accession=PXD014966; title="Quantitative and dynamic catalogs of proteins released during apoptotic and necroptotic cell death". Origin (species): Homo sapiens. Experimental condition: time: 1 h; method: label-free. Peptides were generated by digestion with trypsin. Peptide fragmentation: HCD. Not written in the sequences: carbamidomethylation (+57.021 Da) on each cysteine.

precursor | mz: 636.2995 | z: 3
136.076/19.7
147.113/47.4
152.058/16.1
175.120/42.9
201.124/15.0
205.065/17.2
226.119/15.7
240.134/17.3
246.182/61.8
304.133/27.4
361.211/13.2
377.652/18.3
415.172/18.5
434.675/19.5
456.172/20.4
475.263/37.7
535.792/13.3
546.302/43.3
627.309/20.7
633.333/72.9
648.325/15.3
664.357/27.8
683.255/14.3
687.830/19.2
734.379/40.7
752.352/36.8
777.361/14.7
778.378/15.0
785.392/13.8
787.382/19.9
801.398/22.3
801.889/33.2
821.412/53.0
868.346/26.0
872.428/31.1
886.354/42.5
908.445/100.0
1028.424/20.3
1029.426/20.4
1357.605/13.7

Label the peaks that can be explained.
y1 (175.120); y4 (475.263); y5 (546.302); y6 (633.333); y7 (734.379); y8 (821.412); y9 (908.445); b2 (226.119); b4 (456.172); b10 (886.354); b10-H2O (868.346); int IS (201.124)

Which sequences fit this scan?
{"PQDDSGTAGGISSTSASVNR": "99%"}

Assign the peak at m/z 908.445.
Assignment for m/z 908.445: y9, i.e. the last 9 residues (SSTSASVNR), charge 1+.